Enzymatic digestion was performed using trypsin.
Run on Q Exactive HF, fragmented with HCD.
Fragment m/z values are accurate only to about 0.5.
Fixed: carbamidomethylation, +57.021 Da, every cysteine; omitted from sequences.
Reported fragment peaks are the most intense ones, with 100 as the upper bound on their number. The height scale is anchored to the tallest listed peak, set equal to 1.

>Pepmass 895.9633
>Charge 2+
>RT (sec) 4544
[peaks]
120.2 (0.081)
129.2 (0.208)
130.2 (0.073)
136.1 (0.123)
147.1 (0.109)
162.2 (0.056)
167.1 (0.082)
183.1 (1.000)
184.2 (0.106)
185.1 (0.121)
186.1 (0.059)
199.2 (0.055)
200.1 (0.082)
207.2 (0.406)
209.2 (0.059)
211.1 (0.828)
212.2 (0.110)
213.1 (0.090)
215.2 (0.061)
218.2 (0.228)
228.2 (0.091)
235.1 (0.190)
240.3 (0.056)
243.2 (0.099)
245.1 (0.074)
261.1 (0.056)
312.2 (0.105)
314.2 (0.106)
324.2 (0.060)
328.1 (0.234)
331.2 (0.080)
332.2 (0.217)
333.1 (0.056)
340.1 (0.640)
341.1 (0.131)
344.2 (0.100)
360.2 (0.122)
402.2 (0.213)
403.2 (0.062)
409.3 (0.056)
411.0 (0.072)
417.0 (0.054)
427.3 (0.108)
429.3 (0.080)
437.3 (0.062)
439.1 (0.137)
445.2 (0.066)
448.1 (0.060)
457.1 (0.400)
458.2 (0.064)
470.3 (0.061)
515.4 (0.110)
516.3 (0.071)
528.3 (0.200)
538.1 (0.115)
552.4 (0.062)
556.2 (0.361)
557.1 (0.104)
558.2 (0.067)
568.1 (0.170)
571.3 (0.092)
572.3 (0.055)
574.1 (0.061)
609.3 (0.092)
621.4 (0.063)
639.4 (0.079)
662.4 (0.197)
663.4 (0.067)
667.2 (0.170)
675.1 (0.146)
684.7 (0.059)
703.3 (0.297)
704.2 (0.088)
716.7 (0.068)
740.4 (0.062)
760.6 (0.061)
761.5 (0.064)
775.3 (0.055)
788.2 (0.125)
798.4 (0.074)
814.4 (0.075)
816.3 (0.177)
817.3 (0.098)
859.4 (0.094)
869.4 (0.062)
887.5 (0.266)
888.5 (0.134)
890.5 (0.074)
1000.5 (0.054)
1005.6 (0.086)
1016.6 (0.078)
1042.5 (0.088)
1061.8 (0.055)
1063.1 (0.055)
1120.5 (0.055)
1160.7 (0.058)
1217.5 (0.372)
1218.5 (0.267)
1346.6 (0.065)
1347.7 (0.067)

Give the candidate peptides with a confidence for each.
SFPLEPDDEVFLAIAK
Match confidence: 99%

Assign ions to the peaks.
immonium F = 120.2 | y(1)-H2O = 129.2 | y(1) = 147.1 | y(2)-H2O = 200.1 | a(2) = 207.2 | y(2) = 218.2 | b(2) = 235.1 | b(3)-H2O or y(3)-NH3 = 314.2 | y(3) = 331.2 | b(3) = 332.2 | y(4) = 402.2 | y(4) 13C = 403.2 | b(4)-H2O = 427.3 | b(4) = 445.2 | y(5) = 515.4 | b(5)-H2O = 556.2 | b(5)-H2O 13C = 557.1 | b(5) = 574.1 | y(11)++ = 609.3 | y(6) = 662.4 | y(6) 13C = 663.4 | y(7) = 761.5 | y(8) = 890.5 | y(9) = 1005.6 | y(10) = 1120.5 | y(11) = 1217.5 | y(11) 13C = 1218.5 | y(12) = 1346.6 | y(12) 13C = 1347.7

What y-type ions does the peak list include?
y1, y2, y3, y4, y5, y6, y7, y8, y9, y10, y11 and y12.

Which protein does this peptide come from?
TBC1 domain family member 7 (TBC1D7, Q9P0N9), residues 124 to 139.